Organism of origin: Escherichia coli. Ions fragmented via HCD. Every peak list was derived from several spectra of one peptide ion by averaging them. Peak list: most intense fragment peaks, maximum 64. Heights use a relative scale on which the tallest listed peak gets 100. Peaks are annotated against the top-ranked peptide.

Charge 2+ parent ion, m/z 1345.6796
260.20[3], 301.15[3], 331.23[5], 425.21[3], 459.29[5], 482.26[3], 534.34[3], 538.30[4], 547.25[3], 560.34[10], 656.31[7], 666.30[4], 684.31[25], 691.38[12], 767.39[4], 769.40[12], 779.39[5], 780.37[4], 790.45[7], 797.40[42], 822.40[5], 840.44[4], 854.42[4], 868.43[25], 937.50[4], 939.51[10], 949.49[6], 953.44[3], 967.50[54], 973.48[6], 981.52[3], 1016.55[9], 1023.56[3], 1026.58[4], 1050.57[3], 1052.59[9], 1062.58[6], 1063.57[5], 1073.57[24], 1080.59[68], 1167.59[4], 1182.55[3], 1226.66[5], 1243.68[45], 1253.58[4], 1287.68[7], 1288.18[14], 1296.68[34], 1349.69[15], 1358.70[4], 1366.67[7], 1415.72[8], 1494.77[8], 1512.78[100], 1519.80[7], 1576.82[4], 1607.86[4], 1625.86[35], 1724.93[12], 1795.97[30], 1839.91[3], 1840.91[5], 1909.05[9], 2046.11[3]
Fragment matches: y4 (482.26), y8 (868.43), y9 +V (967.50), y18 (1839.91), b5 (425.21), b6 +L (538.30), y9-18 (949.49), y18 M+1 (1840.91)
Plausible peptides:
#1 GPQAALAEISGLDANSEVVSEAVTAYK (prob. 60%)
#2 anything else (prob. 40%)